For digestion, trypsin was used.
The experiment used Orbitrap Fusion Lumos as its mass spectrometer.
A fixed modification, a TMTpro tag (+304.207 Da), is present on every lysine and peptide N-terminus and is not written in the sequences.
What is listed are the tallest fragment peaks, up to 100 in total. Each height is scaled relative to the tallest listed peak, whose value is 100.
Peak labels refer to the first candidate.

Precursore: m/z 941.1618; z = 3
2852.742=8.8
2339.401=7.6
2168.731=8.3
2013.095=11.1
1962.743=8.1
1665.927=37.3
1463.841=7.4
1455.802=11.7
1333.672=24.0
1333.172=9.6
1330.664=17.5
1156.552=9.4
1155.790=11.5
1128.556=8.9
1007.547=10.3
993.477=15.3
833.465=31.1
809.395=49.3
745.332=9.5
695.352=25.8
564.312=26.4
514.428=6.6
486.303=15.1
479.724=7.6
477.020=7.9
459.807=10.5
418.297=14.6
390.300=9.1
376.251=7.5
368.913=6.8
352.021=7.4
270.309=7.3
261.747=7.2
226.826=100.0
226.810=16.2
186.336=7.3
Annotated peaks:
m/z 486.303: y4+
m/z 459.807: y5++ +K
m/z 1455.802: y9+
m/z 1665.927: y11+ +PL
m/z 833.465: y11++
m/z 376.251: b1+ +A
m/z 564.312: b3+ +GM
m/z 695.352: b4+ +M
m/z 809.395: b5+ +N
m/z 993.477: b7+ +PS
m/z 1156.552: b8+ +Y
Candidate: AGMMNPSYPLNYMEKPLTR (high, 99%)
PTMs: only the fixed ones | Formula: C113[13C]14H203N27[15N]4O34S3 | Error: +0.5 ppm | Matched intensity: 41% | Cleavages seen: 9 of 18 | Precursor neutral mass: 2820.464 Da | Order not shown by the fragments: G2-M3, P6-S7, P9-L10, N11-E14, P16-R19